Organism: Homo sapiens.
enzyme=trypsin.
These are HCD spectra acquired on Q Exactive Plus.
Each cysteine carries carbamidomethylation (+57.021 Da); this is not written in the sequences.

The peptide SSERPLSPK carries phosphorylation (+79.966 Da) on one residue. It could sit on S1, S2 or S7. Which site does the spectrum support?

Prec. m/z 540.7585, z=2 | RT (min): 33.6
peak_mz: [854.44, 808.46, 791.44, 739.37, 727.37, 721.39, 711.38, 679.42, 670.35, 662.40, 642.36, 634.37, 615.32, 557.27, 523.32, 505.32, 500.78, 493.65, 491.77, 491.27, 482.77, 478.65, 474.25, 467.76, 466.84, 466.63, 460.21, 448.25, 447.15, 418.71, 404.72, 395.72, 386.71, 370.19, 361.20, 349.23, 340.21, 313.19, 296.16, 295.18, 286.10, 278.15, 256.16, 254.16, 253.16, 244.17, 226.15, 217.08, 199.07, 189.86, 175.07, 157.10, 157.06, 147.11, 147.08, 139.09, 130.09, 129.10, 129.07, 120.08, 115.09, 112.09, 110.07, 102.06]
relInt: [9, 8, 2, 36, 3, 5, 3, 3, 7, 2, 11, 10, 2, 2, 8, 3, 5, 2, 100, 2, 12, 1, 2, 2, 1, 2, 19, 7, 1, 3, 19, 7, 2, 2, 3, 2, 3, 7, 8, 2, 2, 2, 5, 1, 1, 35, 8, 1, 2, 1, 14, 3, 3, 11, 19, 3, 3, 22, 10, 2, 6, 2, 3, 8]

S7 bears the modification, and the peptide is SSERPLS(ph)PK. The site that agrees with b2 at 175.07, b4 at 460.21 and b6 at 670.35 is S7 and not S2. There is a fit between b2 at 175.07, b4 at 460.21 and b6 at 670.35 and S7, and none between b2 at 175.07, b4 at 460.21 and b6 at 670.35 and S1.

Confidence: very strong
Marked peaks: 102.06 = imm E; 112.09 = imm R-17; 129.10 = y1-18; 130.09 = y1-17; 147.08 = a2; 147.11 = y1; 157.06 = b2-18; 175.07 = b2; 199.07 = internal-SE-18; 217.08 = internal-SE; 226.15 = y2-18; 244.17 = y2; 254.16 = internal-RP; 286.10 = b3-18; 313.19 = y3-98; 340.21 = y6-98^2; 370.19 = b7-98^2; 418.71 = b8-98^2; 448.25 = y8-98^2; 460.21 = b4; 491.77 = prec-98^2; 523.32 = y5-98; 557.27 = b5; 642.36 = a6; 670.35 = b6; 739.37 = b7-98; 808.46 = y7-98